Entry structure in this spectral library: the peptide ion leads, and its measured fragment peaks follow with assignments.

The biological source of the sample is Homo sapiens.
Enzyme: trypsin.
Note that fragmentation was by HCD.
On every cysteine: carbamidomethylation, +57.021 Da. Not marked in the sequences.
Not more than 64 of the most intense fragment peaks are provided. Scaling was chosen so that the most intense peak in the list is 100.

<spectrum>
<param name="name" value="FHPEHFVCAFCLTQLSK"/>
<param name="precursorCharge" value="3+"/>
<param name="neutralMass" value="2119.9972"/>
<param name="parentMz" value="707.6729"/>
<peak_mz>147.1132 157.1341 166.0616 171.1133 175.1195 185.1292 201.1241 212.1201 234.1459 242.1501 249.0983 257.1402 268.1087 270.1816 272.1694 285.1352 308.1716 324.6479 347.2299 364.1627 379.2100 384.1862 398.1836 442.1727 475.2908 482.2271 483.2389 511.2321 527.7327 563.2496 576.3378 610.3008 626.7966 648.2896 689.4426 690.3137 716.3120 716.8187 717.3183 721.3447 744.4132 749.4036 770.3303 780.4058 795.3558 805.8959 806.4019 807.4383 841.3724 849.4512 871.5317 894.4323 911.4468 918.9465 977.5100 988.4435 996.5228 1013.5295 1067.5634 1155.5306 1168.5370 1203.5370 1227.5902 1326.6498</peak_mz>
<rel_int>16 11 20 10 10 12 7 14 16 6 11 28 36 11 6 100 7 9 9 15 9 8 14 7 6 7 7 14 10 8 16 12 9 20 11 7 6 10 16 6 6 8 8 9 10 8 9 6 7 25 6 8 7 11 7 6 18 6 13 6 6 6 21 9</rel_int>
<annotation>"y1" "" "" "" "" "" "int(LS)" "" "y2" "int(QL)" "" "a2" "" "" "" "b2" "" "b5++" "y3" "int(HPE)" "" "" "b6++" "" "y4" "" "a4" "b4" "b8++" "b9++" "y5" "int(PEHFV)" "" "b5" "" "" "" "" "" "" "" "" "int(PEHFVC)" "" "b6" "y13++" "y13++ iso1" "" "" "y7" "" "b7" "" "y15++" "" "" "y8" "" "y9" "" "" "" "y10" "y11"</annotation>
</spectrum>
Est. probability: 99%

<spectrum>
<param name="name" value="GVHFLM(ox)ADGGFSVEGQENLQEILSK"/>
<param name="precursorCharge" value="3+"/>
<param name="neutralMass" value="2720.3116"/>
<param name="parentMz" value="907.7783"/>
<peak_mz>187.1447 201.1244 207.1134 211.1445 213.0876 215.1393 229.1175 234.1456 235.1075 243.1334 246.1567 258.1094 272.1722 294.1550 297.1196 347.2301 364.1502 460.3148 554.3123 589.3594 609.2729 618.2810 701.3434 717.4193 729.3289 772.3766 828.3896 830.5137 887.4150 905.4612 932.9088 937.4565 944.5567 945.5323 1001.4517 1004.5322 1072.4725 1073.5959 1084.5297 1091.5808 1110.4923 1117.5963 1148.5265 1171.5430 1172.5710 1201.6643 1209.5571 1217.5437 1219.5367 1220.6083 1221.5811 1235.5580 1241.6353 1258.6647 1306.5753 1316.6338 1321.6697 1322.6534 1323.6288 1334.6207 1370.6869 1387.7032 1435.6594 1452.7200</peak_mz>
<rel_int>33 25 47 22 23 43 22 83 42 23 49 24 22 21 21 87 34 36 24 36 30 29 32 42 34 21 26 29 46 62 21 22 78 23 68 35 25 58 25 42 27 26 53 21 24 24 41 62 21 47 20 39 21 100 31 25 50 45 28 24 25 67 23 28</rel_int>
<annotation>"" "int(LS)" "int(FS-CO)" "" "" "int(EI-CO)" "int(VE)" "y2" "int(FS)" "int(EI)" "" "int(QE)" "" "b3" "" "y3" "" "y4" "b5" "y5" "b12-H2O++" "b12++" "b6" "y6" "" "b7" "" "y7" "b8" "" "" "b10-CH4SO" "y8" "" "b10" "" "" "y9" "y20++" "" "" "" "b11" "" "" "y10" "" "b12-H2O" "" "" "" "b12" "y11-NH3" "y11" "" "b13-H2O" "" "" "y24-H2O++" "b13" "y12-NH3" "y12" "" ""</annotation>
</spectrum>
Est. probability: 99%

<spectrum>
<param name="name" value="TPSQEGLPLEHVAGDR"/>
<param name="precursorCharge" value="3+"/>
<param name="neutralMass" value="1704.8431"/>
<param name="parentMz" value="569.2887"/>
<peak_mz>120.0813 127.0872 129.1029 130.0868 136.0763 143.1181 147.1132 155.0823 157.0975 171.1132 173.1290 175.1194 183.1495 185.0927 187.0718 199.1082 201.1231 211.1446 216.0984 233.1656 260.1979 261.1597 267.1099 267.1500 286.1418 295.1446 311.1402 327.6696 340.1886 342.1515 347.1696 383.1890 418.2051 427.0880 441.2669 442.1957 477.2466 497.2604 506.2733 517.2744 535.6100 561.3021 582.3215 615.4218 643.3307 646.8345 647.3373 654.3324 695.3368 702.3555 713.3499 729.4374 730.3511 731.3691 744.4698 754.3830 754.8802 783.3780 813.4660 843.4509 876.4634 877.4650 896.4645 993.5125</peak_mz>
<rel_int>91 11 38 18 23 12 34 10 10 44 9 71 15 14 9 36 13 11 28 34 17 14 11 34 10 29 10 34 12 14 15 11 77 24 23 10 10 100 45 61 21 23 13 11 13 14 15 51 12 16 16 13 30 12 12 12 15 36 11 26 10 16 13 89</rel_int>
<annotation>"" "" "" "" "" "" "" "" "int(PS-CO)" "a2" "" "y1" "int(LP-CO)" "int(PS)" "int(EG)" "b2" "" "int(LP)" "int(SQ)" "" "" "" "int(EH)" "" "b3" "" "" "y6++" "int(PLE)" "" "y3" "y7-H2O++" "y4" "" "" "int(PSQE)" "int(PLEH)" "y9++" "" "y5" "y15+++" "" "y11++" "" "" "y12++" "y12++ iso1" "y6" "b7-H2O" "y13-NH3++" "b7" "" "" "" "" "y14++" "y14++ iso1" "y7" "" "" "" "" "y8" "y9"</annotation>
</spectrum>
Est. probability: 99%